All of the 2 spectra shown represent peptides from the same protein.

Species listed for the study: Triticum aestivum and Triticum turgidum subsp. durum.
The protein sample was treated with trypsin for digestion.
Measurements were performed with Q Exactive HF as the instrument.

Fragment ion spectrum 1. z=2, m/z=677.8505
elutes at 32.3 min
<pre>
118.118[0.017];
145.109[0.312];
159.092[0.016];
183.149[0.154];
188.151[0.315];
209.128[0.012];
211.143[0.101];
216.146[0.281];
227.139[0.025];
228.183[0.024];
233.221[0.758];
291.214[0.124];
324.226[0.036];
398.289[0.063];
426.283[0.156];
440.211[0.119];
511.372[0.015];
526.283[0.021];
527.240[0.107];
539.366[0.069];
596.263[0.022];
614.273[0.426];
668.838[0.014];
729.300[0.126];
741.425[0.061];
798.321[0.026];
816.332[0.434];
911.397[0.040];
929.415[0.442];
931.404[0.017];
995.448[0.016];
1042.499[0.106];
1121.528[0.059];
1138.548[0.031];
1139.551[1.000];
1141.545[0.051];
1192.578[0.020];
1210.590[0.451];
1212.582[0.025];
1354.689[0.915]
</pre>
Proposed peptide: (+144.10)-APILSDSSC(+45.99)K(+144.10)
Confidence: firm
Fragment matches:
intact tag: 145.109
int PI-CO: 183.149
a1: 188.151
int PI: 211.143
b1: 216.146
y1: 291.214
int PIL: 324.226
a3: 398.289
b3: 426.283
y2: 440.211
a4: 511.372
int PILSD: 526.283
y3: 527.240
b4: 539.366
y4-H2O: 596.263
y4: 614.273
precursor-H2O 2+: 668.838
y5: 729.300
b6: 741.425
y6-H2O: 798.321
y6: 816.332
y7-H2O: 911.397
y7: 929.415
y8: 1042.499
y9: 1139.551
precursor: 1354.689

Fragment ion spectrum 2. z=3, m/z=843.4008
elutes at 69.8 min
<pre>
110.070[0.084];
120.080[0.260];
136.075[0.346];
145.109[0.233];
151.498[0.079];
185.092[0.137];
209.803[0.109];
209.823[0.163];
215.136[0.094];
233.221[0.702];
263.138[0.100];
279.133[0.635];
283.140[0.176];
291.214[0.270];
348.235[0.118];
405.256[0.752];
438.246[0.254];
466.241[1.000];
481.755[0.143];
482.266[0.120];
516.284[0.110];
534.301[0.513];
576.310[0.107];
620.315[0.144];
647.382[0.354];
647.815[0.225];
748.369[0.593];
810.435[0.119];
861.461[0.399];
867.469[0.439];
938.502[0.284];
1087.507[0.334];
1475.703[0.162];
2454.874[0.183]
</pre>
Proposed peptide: (+144.10)-SAYPGQITSNMFC(+45.99)AGYLEGGK(+144.10)
Confidence: firm
Fragment matches:
Imm-F: 120.080
Imm-Y: 136.075
intact tag: 145.109
int IT: 215.136
int PGQ: 283.140
y1: 291.214
y2: 348.235
y3: 405.256
a3: 438.246
b3: 466.241
y4-H2O: 516.284
y4: 534.301
b5: 620.315
y5: 647.382
b6: 748.369
y6: 810.435
b7: 861.461
y7: 867.469
y8: 938.502
y9: 1087.507

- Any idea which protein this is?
  Serine protease 1 (PRSS1, P00760, Bos taurus).

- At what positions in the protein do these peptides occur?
  APILSDSSCK (163-172), SAYPGQITSNMFCAGYLEGGK (173-193).

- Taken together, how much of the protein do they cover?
  covered=31; length=246 residues; coverage=13%